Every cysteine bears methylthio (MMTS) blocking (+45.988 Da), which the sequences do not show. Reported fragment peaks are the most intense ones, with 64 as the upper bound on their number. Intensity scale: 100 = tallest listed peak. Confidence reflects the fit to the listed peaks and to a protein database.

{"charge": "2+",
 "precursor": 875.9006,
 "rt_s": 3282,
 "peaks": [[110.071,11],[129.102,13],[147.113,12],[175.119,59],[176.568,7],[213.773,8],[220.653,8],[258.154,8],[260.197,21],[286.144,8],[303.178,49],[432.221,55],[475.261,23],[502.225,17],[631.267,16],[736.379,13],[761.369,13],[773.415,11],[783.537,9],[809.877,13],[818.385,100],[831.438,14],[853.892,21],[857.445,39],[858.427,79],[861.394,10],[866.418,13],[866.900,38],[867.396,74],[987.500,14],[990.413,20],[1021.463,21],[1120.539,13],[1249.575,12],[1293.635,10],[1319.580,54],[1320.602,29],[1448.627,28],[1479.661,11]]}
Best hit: DRTEEVMELTDEQR [near certain, 99%]
Modified residues: none; Formula: C69H115N21O30S; Calculated monoisotopic mass: 1749.7839 Da; Cleavages seen: 9 of 13; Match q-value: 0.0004; Precursor neutral mass: 1749.787 Da
Labelled peaks:
ion	m/z
y1	175.119
int(RT)	258.154
y2	303.178
y3	432.221
b4	502.225
b5	631.267
y6	761.369
y13-NH3++	809.877
y13++	818.385
prec-H2O++	866.900
prec-NH3++	867.396
b8	990.413
y8	1021.463
y9	1120.539
y10	1249.575
b11	1319.580
b12	1448.627
y12	1479.661

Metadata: The analysed material came from Rattus norvegicus. Conditions of this sample: strain: BXH6 recombinant inbred; material: liver; genotype: Tuft1 nonsense mutant. The enzyme used for digestion was trypsin. The instrument in this experiment was Orbitrap Exploris 480; ions were fragmented by HCD.